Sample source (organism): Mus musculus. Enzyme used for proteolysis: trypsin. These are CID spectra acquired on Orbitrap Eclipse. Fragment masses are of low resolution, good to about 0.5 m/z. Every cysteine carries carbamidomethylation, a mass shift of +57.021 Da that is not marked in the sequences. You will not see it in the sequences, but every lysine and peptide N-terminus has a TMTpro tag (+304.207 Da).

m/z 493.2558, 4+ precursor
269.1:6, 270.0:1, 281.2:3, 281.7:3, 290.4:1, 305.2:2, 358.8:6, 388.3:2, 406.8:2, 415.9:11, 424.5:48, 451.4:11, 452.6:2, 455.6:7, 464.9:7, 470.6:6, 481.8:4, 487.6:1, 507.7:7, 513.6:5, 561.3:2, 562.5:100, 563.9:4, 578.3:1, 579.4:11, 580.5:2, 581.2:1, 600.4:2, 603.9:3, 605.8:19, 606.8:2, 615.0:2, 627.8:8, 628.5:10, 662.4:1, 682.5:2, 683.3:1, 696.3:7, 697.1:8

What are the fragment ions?
451.4 (y1); 579.4 (y2); 424.5 (y4++); 481.8 (y5++); 562.5 (b6++); 627.8 (b7++); 696.3 (b8++); 580.5 (y2 13C)

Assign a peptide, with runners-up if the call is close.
{"RQCMQDMHQK": "99%"}